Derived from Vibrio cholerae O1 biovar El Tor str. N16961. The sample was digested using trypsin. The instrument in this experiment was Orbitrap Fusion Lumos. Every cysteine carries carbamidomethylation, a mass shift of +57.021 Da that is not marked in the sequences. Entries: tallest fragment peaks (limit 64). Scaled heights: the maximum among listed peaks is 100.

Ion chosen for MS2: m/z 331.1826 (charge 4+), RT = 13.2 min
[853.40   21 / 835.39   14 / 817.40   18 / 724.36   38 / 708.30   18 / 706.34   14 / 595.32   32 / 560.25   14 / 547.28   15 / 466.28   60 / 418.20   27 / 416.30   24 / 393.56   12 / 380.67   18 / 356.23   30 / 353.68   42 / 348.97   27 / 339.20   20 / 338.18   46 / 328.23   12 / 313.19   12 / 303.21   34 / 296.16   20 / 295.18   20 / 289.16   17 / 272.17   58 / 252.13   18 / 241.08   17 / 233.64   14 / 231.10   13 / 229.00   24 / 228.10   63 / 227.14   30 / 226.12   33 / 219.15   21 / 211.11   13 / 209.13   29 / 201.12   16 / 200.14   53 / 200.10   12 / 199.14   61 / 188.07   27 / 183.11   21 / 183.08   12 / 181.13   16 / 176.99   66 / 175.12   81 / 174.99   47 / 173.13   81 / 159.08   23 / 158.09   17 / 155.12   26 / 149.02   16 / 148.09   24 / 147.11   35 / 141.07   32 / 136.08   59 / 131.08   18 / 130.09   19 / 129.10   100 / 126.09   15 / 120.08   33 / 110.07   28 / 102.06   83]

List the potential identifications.
* IKNLEEEYRK (firm, 99%)

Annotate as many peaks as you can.
102.06: imm(E)
129.10: y1-H2O
130.09: y1-NH3
136.08: imm(Y)
147.11: y1
233.64: y3++
289.16: y4-H2O++
303.21: y2
328.23: a3
339.20: b3-NH3
353.68: y5-H2O++
356.23: b3
418.20: y6-H2O++
466.28: y3
595.32: y4
706.34: y5-H2O
724.36: y5
835.39: y6-H2O
853.40: y6

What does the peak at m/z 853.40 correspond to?
For m/z 853.40, the assignment is y6: the last 6 residues (EEEYRK), charge 1+.